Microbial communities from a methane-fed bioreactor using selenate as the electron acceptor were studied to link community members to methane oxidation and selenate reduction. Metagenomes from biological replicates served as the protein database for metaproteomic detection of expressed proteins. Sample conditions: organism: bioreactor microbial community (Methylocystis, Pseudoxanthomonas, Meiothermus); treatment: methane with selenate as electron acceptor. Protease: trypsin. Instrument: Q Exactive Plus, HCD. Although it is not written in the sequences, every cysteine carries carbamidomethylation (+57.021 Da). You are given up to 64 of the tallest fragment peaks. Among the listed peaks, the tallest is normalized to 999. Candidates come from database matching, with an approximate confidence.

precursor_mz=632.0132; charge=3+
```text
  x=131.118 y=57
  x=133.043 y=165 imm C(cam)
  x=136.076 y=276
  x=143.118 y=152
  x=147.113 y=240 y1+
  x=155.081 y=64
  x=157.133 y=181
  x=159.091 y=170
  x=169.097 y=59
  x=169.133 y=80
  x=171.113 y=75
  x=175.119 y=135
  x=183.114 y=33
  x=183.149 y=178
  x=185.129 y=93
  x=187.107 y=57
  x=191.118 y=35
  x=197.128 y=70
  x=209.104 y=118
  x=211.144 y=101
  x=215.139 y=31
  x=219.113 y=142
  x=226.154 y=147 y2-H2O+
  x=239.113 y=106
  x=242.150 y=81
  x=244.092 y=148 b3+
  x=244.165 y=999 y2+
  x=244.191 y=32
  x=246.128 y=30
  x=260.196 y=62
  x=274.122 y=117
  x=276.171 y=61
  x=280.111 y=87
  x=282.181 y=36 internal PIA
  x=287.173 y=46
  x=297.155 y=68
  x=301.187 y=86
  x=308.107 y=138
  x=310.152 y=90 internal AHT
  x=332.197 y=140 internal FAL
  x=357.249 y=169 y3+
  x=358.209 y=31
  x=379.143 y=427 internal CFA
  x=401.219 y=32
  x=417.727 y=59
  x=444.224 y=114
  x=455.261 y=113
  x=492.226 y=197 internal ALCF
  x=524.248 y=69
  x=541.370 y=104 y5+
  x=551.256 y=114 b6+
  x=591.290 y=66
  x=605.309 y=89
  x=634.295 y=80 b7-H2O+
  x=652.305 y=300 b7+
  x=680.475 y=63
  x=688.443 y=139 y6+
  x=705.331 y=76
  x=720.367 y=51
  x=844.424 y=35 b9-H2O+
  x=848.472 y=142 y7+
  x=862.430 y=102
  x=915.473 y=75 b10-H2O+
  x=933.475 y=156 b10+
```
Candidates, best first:
#1 GADVAHTPIALCFALLPK	0.99
Mods: only the fixed ones | Elemental formula: C87H140N22O23S | Calculated mass: 1893.0182 Da | Explained intensity: 50% | From protein: Aminopeptidase (LMG27198_09390, A0A9W6GRV4) | Protein positions: 216-233 | Neutral mass: 1893.018 Da